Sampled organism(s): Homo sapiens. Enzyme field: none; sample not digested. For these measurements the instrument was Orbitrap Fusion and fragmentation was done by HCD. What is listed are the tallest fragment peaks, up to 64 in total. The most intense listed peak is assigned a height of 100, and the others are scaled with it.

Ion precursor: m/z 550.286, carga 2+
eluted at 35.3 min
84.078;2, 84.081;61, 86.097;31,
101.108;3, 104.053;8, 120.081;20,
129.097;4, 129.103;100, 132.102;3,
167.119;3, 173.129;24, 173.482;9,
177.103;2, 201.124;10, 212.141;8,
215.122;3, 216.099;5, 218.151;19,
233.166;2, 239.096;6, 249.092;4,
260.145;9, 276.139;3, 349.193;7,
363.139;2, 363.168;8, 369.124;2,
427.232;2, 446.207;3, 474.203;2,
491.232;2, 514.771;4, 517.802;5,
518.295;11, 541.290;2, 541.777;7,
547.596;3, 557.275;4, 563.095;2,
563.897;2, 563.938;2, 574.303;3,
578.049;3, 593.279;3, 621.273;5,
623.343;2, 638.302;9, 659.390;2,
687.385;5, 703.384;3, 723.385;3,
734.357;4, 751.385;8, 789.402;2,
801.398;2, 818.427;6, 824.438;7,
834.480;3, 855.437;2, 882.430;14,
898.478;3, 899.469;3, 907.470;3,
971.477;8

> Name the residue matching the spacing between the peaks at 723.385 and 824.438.
Taking the difference yields 101.053, in agreement with threonine (T), residue mass 101.048.

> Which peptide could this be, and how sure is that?
KM(+15.99)TNFIMKA
How sure: firm, 99%

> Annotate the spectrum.
immonium K-NH3 84.081, immonium L/I 86.097, immonium F 120.081, y2+ 218.151, b7+ 882.430, y2-NH3+ 201.124, b5+ 638.302, immonium M 104.053, int. TNF 363.168, y8+ 971.477, b2-CH4SO+ 212.141, b6+ 751.385, parent-NH3++ 541.777, y7+ 824.438, y3+ 349.193, b7-CH4SO+ 818.427, b6-CH4SO+ 687.385, b5-NH3+ 621.273, b6-NH3+ 734.357, b2+ 276.139, y6+ 723.385, b5-CH4SO+ 574.303, y8-CH4SO+ 907.470, a1+ 101.108, b4+ 491.232, b4-CH4SO+ 427.232, b4-NH3+ 474.203

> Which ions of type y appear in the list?
y2, y3, y6, y7 and y8.

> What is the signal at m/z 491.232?
What appears at m/z 491.232 is b4+, namely the first 4 residues (KMTN), charge 1+.

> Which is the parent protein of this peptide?
Terminal uridylyltransferase 7 (TUT7, Q5VYS8), residues 1295 to 1303 (other genes whose proteins hold it: 1).